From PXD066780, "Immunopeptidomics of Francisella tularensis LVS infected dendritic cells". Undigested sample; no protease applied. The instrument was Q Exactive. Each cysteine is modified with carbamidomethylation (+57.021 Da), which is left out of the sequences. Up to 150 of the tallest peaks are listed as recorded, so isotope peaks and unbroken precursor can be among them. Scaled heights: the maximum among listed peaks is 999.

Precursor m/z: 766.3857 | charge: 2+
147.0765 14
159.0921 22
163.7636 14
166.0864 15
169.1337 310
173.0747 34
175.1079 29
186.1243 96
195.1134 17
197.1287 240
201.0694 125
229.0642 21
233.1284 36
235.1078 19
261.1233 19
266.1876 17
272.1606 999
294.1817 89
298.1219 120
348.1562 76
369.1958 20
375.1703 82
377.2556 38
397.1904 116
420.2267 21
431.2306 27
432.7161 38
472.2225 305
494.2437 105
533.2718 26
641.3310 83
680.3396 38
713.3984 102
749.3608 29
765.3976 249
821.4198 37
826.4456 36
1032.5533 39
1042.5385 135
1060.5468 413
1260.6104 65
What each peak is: y2-H2O 197.1287, b2 235.1078, internal-PPV 294.1817, internal-PYS 348.1562, y3 375.1703, b4 420.2267, b8++ 432.7161, y4 472.2225, internal-PYSPPV 641.3310, b6 680.3396, b7-H2O 749.3608, a10 1032.5533, b10-H2O 1042.5385, b10 1060.5468
Interpretation: FSGKPYSPPVPCPV
Confidence in the match: highly likely, 90%
PTMs: only the fixed ones
Theoretical neutral mass: 1530.7541 Da
Error: +1.8 ppm
Backbone bonds with an ion: 6 of 13
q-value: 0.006
Protein: Sortilin-related receptor (Sorl1, O88307)
Position in protein: 705-718
Order not shown by the fragments: F1-S2, G3-K4, P5-Y6, S7-P8, P9-V10, C12-V14